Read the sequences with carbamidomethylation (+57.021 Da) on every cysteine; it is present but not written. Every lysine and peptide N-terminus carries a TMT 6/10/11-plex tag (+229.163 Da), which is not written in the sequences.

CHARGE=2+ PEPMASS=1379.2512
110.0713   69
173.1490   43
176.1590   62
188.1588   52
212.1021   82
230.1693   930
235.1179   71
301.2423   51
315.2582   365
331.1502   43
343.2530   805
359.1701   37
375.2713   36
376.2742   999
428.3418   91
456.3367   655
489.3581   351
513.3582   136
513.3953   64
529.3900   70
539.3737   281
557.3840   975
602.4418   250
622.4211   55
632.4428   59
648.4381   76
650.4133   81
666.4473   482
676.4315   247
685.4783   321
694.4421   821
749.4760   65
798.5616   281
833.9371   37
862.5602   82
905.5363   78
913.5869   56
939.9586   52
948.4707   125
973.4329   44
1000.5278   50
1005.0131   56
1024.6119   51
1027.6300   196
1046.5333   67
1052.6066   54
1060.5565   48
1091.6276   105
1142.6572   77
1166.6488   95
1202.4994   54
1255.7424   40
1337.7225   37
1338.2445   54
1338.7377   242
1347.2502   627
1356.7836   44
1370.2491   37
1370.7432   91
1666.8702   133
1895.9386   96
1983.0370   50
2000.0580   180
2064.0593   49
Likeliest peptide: IITHPNFNGNTLDNDIM(+15.99)LIK
Estimated confidence: confident, 99%
Not ruled out: none
PTMs: oxidation on M17; Elemental formula: C117[13C]8H203N29[15N]2O36S; Calculated mass: 2756.4937 Da; Share of listed intensity explained: 89%; Bonds covered: 14 of 19; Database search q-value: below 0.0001; Protein match: Trypsin (P00761); Location: 78-97; Taxon: Sus scrofa
Assignments:
ion	m/z
y1	376.2742
y2	489.3581
y3	602.4418
y4	749.4760
y5	862.5602
y7	1091.6276
y16	2064.0593
b1	343.2530
b2	456.3367
b3	557.3840
b4	694.4421
b6	905.5363
b7	1052.6066
b8	1166.6488
b10	1337.7225
b13	1666.8702
b13(2+)	833.9371
b15	1895.9386
b15(2+)	948.4707
b16(2+)	1005.0131
y4-CH4SO	685.4783
y5-CH4SO	798.5616
y6-CH4SO	913.5869
y7-CH4SO	1027.6300
y8-CH4SO	1142.6572
y9-CH4SO	1255.7424
y10-CH4SO	1356.7836
y16-CH4SO	2000.0580
b3-H2O	539.3737
b4-H2O	676.4315
b15-NH3(2+)	939.9586
a1	315.2582
a2	428.3418
a3	529.3900
a4	666.4473
a7	1024.6119
precursor-CH4SO(2+)	1347.2502
precursor-H2O(2+)	1370.2491
precursor-NH3(2+)	1370.7432
internal PN	212.1021
internal HP	235.1179
internal PNF	359.1701
imm. H	110.0713
whole tag	230.1693

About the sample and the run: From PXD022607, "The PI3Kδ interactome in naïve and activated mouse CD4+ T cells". This sample is of Mus musculus origin. Conditions of this sample: material: CD4+ T cell blasts; extract: streptavidin affinity purification; mixed: p110δ-AviTag vs control pull-down, unstimulated vs TCR-stimulated. Enzymatic digestion was performed using trypsin. Precursors were fragmented using HCD; instrument: Q Exactive Plus.